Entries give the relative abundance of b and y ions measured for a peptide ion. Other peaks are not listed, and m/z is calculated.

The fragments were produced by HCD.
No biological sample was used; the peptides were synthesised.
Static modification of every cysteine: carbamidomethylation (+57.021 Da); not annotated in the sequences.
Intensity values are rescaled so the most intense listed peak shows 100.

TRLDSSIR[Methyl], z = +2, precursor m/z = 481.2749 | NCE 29
m/z 189.135 (85) (y1)
m/z 258.156 (19) (b2)
m/z 302.219 (5) (y2)
m/z 371.240 (3) (b3)
m/z 389.251 (6) (y3)
m/z 430.751 (14) (y7²⁺)
m/z 476.283 (100) (y4)
m/z 486.267 (87) (b4)
m/z 573.299 (6) (b5)
m/z 591.310 (39) (y5)
m/z 660.331 (41) (b6)
m/z 704.394 (95) (y6)
m/z 773.415 (52) (b7)

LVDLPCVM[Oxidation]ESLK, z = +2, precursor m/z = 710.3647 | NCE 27
m/z 147.113 (1) (y1)
m/z 213.160 (24) (b2)
m/z 328.187 (96) (b3)
m/z 347.229 (2) (y3)
m/z 441.271 (9) (b4)
m/z 476.271 (2) (y4)
m/z 490.233 (40) (y8²⁺)
m/z 546.775 (8) (y9²⁺)
m/z 623.307 (4) (y5)
m/z 722.375 (3) (y6)
m/z 882.406 (6) (y7)
m/z 979.459 (100) (y8)
m/z 1092.543 (7) (y9)
m/z 1207.570 (27) (y10)

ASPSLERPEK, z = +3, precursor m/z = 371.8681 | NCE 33
m/z 147.113 (10) (y1)
m/z 159.076 (37) (b2)
m/z 276.155 (2) (y2)
m/z 329.680 (2) (y5²⁺)
m/z 373.208 (14) (y3)
m/z 386.222 (13) (y6²⁺)
m/z 429.738 (35) (y7²⁺)
m/z 478.264 (24) (y8²⁺)
m/z 484.246 (2) (b9²⁺)
m/z 521.780 (2) (y9²⁺)
m/z 529.309 (18) (y4)
m/z 658.352 (51) (y5)
m/z 771.436 (42) (y6)
m/z 858.468 (100) (y7)

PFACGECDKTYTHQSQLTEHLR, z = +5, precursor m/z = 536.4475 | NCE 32
m/z 175.119 (46) (y1)
m/z 213.135 (29) (y3²⁺)
m/z 245.128 (67) (b2)
m/z 277.656 (4) (y4²⁺)
m/z 288.203 (46) (y2)
m/z 316.166 (25) (b3)
m/z 328.180 (17) (y5²⁺)
m/z 384.722 (4) (y6²⁺)
m/z 416.886 (12) (y10³⁺)
m/z 425.262 (83) (y3)
m/z 448.751 (4) (y7²⁺)
m/z 476.196 (17) (b4)
m/z 492.267 (29) (y8²⁺)
m/z 538.606 (8) (y13³⁺)
m/z 554.305 (79) (y4)
m/z 556.296 (25) (y9²⁺)
m/z 565.901 (8) (b14³⁺)
m/z 581.304 (17) (y14³⁺)
m/z 594.912 (12) (b15³⁺)
m/z 619.646 (8) (y15³⁺)
m/z 624.826 (29) (y10²⁺)
m/z 637.598 (21) (b16³⁺)
m/z 655.352 (100) (y5)
m/z 662.260 (12) (b6)
m/z 672.990 (17) (y16³⁺)
m/z 675.350 (25) (y11²⁺)
m/z 716.004 (8) (y17³⁺)
m/z 735.011 (88) (y18³⁺)
m/z 756.881 (21) (y12²⁺)
m/z 768.436 (42) (y6)
m/z 784.319 (12) (b13²⁺)
m/z 788.355 (83) (y19³⁺)
m/z 807.405 (29) (y13²⁺)
m/z 812.034 (29) (y20³⁺)
m/z 871.453 (12) (y14²⁺)
m/z 896.495 (17) (y7)
m/z 928.966 (4) (y15²⁺)
m/z 937.318 (8) (b8)
m/z 983.527 (42) (y8)
m/z 1008.981 (8) (y16²⁺)
m/z 1102.013 (8) (y18²⁺)
m/z 1111.585 (12) (y9)

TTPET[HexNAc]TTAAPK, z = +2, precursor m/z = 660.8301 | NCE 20
m/z 203.103 (14) (b2)
m/z 244.166 (2) (y2)
m/z 559.782 (100) (y9²⁺)
m/z 1118.558 (77) (y9)

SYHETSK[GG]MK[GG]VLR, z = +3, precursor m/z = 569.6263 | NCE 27
m/z 175.119 (32) (y1)
m/z 251.103 (11) (b2)
m/z 288.203 (27) (y2)
m/z 315.208 (5) (y4²⁺)
m/z 380.729 (20) (y5²⁺)
m/z 387.271 (41) (y3)
m/z 388.162 (36) (b3)
m/z 474.215 (11) (b7²⁺)
m/z 517.204 (20) (b4)
m/z 539.735 (12) (b8²⁺)
m/z 545.313 (16) (y7²⁺)
m/z 595.837 (17) (y8²⁺)
m/z 618.252 (12) (b5)
m/z 629.409 (63) (y4)
m/z 660.359 (37) (y9²⁺)
m/z 660.804 (25) (b9²⁺)
m/z 705.284 (8) (b6)
m/z 710.338 (19) (b10²⁺)
m/z 728.888 (100) (y10²⁺)
m/z 760.450 (53) (y5)
m/z 766.880 (15) (b11²⁺)
m/z 810.420 (3) (y11²⁺)
m/z 947.422 (9) (b7)
m/z 1078.462 (5) (b8)
m/z 1190.667 (4) (y8)

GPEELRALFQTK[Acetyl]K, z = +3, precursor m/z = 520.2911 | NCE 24
m/z 147.113 (2) (y1)
m/z 155.081 (16) (b2)
m/z 284.124 (6) (b3)
m/z 317.218 (2) (y2)
m/z 341.680 (2) (b6²⁺)
m/z 347.200 (5) (y5²⁺)
m/z 377.198 (2) (b7²⁺)
m/z 413.167 (3) (b4)
m/z 418.266 (7) (y3)
m/z 433.740 (10) (b8²⁺)
m/z 507.274 (5) (b9²⁺)
m/z 517.311 (9) (y8²⁺)
m/z 546.325 (9) (y4)
m/z 571.304 (2) (b10²⁺)
m/z 573.853 (24) (y9²⁺)
m/z 638.375 (48) (y10²⁺)
m/z 682.352 (1) (b6)
m/z 693.393 (19) (y5)
m/z 702.896 (100) (y11²⁺)
m/z 751.422 (1) (y12²⁺)
m/z 753.389 (4) (b7)
m/z 806.477 (2) (y6)
m/z 866.473 (6) (b8)
m/z 877.514 (2) (y7)
m/z 1013.541 (2) (b9)

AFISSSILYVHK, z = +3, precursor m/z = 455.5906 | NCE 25
m/z 147.113 (7) (y1)
m/z 192.124 (8) (y3²⁺)
m/z 219.113 (49) (b2)
m/z 273.655 (2) (y4²⁺)
m/z 284.172 (15) (y2)
m/z 330.197 (4) (y5²⁺)
m/z 332.197 (4) (b3)
m/z 383.240 (10) (y3)
m/z 386.739 (3) (y6²⁺)
m/z 419.229 (2) (b4)
m/z 430.255 (9) (y7²⁺)
m/z 473.771 (23) (y8²⁺)
m/z 517.287 (79) (y9²⁺)
m/z 546.303 (31) (y4)
m/z 573.830 (100) (y10²⁺)
m/z 593.293 (1) (b6)
m/z 647.364 (12) (y11²⁺)
m/z 659.388 (37) (y5)
m/z 772.472 (10) (y6)
m/z 859.504 (15) (y7)
m/z 946.536 (25) (y8)
m/z 1033.568 (25) (y9)

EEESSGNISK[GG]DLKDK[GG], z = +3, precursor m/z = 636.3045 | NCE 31
m/z 259.092 (41) (b2)
m/z 261.156 (33) (y1)
m/z 376.183 (52) (y2)
m/z 487.767 (18) (y6²⁺)
m/z 504.278 (46) (y3)
m/z 531.283 (38) (y7²⁺)
m/z 587.825 (32) (y8²⁺)
m/z 617.362 (48) (y4)
m/z 644.846 (43) (y9²⁺)
m/z 673.357 (54) (y10²⁺)
m/z 716.873 (65) (y11²⁺)
m/z 732.389 (100) (y5)
m/z 760.389 (100) (y12²⁺)
m/z 824.910 (51) (y13²⁺)
m/z 974.527 (28) (y6)
m/z 1061.559 (83) (y7)
m/z 1174.643 (13) (y8)

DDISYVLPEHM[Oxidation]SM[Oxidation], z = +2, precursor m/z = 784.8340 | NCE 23
m/z 166.053 (14) (y1)
m/z 231.061 (3) (b2)
m/z 344.145 (10) (b3)
m/z 431.177 (9) (b4)
m/z 594.241 (9) (b5)
m/z 613.265 (3) (y10²⁺)
m/z 693.309 (35) (b6)
m/z 763.275 (100) (y6)
m/z 806.393 (12) (b7)
m/z 876.359 (51) (y7)
m/z 975.427 (27) (y8)
m/z 1138.491 (10) (y9)
m/z 1225.523 (11) (y10)

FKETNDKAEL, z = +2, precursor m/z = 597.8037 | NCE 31
m/z 132.102 (13) (y1)
m/z 261.145 (13) (y2)
m/z 276.171 (65) (b2)
m/z 405.213 (33) (b3)
m/z 460.277 (18) (y4)
m/z 467.735 (15) (b8²⁺)
m/z 524.269 (54) (y9²⁺)
m/z 532.256 (37) (b9²⁺)
m/z 575.304 (12) (y5)
m/z 689.346 (15) (y6)
m/z 735.331 (13) (b6)
m/z 790.394 (53) (y7)
m/z 863.426 (20) (b7)
m/z 919.437 (100) (y8)
m/z 1047.532 (11) (y9)
m/z 1063.505 (8) (b9)

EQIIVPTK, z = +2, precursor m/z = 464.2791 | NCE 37
m/z 147.113 (16) (y1)
m/z 248.160 (19) (y2)
m/z 258.108 (9) (b2)
m/z 345.213 (100) (y3)
m/z 371.193 (2) (b3)
m/z 444.282 (23) (y4)
m/z 557.366 (7) (y5)
m/z 670.450 (5) (y6)

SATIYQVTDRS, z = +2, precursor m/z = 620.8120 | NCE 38
m/z 159.076 (42) (b2)
m/z 260.124 (66) (b3)
m/z 262.151 (48) (y2)
m/z 373.208 (3) (b4)
m/z 377.178 (9) (y3)
m/z 478.226 (33) (y4)
m/z 491.254 (1) (y8²⁺)
m/z 577.294 (41) (y5)
m/z 705.353 (42) (y6)
m/z 868.416 (100) (y7)
m/z 981.500 (18) (y8)
m/z 1082.548 (9) (y9)

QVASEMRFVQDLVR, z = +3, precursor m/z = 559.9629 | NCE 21
m/z 228.134 (12) (b2)
m/z 387.271 (4) (y3)
m/z 475.232 (8) (b8²⁺)
m/z 502.298 (12) (y4)
m/z 582.321 (42) (y9²⁺)
m/z 630.357 (29) (y5)
m/z 646.843 (33) (y10²⁺)
m/z 690.359 (46) (y11²⁺)
m/z 725.877 (100) (y12²⁺)
m/z 775.411 (8) (y13²⁺)
m/z 949.456 (4) (b8)